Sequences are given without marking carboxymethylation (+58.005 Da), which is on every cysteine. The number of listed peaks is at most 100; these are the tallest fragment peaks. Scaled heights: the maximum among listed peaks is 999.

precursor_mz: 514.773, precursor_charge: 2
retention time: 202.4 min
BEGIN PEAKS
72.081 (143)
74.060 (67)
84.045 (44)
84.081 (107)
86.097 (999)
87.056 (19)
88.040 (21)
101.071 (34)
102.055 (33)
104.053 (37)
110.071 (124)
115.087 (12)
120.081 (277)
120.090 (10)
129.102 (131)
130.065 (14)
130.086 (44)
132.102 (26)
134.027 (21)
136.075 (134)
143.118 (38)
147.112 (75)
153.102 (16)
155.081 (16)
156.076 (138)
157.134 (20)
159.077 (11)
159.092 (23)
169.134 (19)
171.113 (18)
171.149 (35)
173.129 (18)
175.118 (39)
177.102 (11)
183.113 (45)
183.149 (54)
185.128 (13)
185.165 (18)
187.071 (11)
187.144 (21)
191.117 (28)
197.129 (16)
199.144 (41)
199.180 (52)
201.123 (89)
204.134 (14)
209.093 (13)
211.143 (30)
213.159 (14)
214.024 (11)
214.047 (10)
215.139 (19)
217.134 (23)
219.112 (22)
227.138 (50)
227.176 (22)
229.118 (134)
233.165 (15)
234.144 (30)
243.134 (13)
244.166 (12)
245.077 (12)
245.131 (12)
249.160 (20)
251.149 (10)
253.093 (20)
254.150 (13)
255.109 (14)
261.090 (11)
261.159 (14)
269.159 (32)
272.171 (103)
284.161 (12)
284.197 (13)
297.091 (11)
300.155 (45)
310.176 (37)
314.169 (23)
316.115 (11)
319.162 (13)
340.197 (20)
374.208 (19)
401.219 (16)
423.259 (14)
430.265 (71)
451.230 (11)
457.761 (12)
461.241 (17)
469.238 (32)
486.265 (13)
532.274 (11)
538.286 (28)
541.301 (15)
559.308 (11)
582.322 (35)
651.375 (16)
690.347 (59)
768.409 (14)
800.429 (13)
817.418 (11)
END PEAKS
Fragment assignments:
ion	m/z
imm. E-H2O	84.045
imm. L/I	86.097
imm. D	88.040
imm. E	102.055
imm. H	110.071
imm. F	120.081
y_1	156.076
AL-CO internal	157.134
DA-CO internal	159.077
AL internal	185.128
DA internal	187.071
AF-CO internal	191.117
a_2	201.123
IE-CO internal	215.139
AF internal	219.112
b_2	229.118
FI-CO internal	233.165
IE internal	243.134
y_2-H2O	251.149
FI internal	261.159
y_2	269.159
b_3	300.155
IEA internal	314.169
y_3	340.197
y_4-H2O	451.230
AFIE internal	461.241
y_4	469.238
y_5	582.322
y_7	800.429
Peptide call: LDAFIEALH
Assignment confidence: fairly confident
Modified residues: none
Calculated mass: 1027.5338 Da
Specificity: one end was not made by the enzyme
Stretches of unproven order: L1-D2

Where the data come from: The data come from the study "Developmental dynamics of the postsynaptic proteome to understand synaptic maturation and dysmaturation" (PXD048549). The study covers Callithrix jacchus and Mus musculus. Recorded for this sample: health: normal; time: adult; extract: postsynaptic density fraction. Digest: trypsin. Precursors were fragmented using HCD; instrument: Q Exactive HF-X.